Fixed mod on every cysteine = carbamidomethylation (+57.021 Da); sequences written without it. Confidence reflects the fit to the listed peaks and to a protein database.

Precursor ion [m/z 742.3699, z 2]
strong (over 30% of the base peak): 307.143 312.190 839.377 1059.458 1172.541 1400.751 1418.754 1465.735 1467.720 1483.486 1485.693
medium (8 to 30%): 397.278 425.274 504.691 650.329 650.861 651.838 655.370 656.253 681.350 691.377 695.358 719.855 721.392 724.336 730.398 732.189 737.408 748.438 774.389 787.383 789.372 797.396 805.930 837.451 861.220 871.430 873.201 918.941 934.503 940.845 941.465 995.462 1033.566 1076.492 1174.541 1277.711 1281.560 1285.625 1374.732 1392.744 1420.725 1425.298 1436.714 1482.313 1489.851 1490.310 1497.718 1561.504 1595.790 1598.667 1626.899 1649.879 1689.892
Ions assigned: 307.143 -> y2; 839.377 -> y7; 1059.458 -> y9; 1172.541 -> y10; 1285.625 -> y11; 312.190 -> b3; 425.274 -> b4; 995.462 -> y9-CH4SO; 397.278 -> a4
Plausible peptides:
1. PTLIGYSM(ox)QGLCK, probability 65%
Precursor neutral mass: 1482.725 Da

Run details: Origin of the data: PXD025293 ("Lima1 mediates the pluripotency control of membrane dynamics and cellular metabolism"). organism=Mus musculus. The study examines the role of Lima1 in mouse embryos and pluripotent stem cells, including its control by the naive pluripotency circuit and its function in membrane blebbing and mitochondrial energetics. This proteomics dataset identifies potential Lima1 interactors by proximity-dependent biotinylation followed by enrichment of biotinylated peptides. Recorded for this sample: treatment: proximity-dependent biotinylation of Lima1 interactors; extract: anti-biotin antibody enrichment of biotinylated peptides. enzyme=trypsin. Instrument: timsTOF Pro. These are deconvoluted peaks, so an ion of higher charge, the precursor included, can appear at its 1+ m/z.